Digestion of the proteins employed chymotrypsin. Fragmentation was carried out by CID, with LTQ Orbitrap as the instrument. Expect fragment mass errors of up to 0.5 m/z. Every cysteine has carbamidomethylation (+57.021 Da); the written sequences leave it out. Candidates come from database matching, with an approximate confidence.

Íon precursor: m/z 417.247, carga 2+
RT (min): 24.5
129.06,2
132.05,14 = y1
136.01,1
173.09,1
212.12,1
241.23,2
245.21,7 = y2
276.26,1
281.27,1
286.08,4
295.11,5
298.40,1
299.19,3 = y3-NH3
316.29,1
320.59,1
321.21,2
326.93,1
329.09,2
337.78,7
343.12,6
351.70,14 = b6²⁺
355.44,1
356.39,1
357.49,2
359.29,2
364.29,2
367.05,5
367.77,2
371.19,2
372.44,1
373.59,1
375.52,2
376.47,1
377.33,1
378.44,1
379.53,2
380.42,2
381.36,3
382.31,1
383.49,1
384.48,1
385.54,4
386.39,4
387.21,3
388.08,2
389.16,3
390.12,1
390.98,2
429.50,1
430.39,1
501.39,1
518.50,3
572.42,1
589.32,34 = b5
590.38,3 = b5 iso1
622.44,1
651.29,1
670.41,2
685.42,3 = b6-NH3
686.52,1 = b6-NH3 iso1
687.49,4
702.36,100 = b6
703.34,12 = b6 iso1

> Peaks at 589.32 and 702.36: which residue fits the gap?
The spacing of 113.04 matches leucine or isoleucine (L/I), whose residue mass is 113.08.

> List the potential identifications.
KFQNALL
Posterior probability: 0.90

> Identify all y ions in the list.
y1 and y2.

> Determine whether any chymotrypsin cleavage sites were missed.
2 missed, following F2 and L6.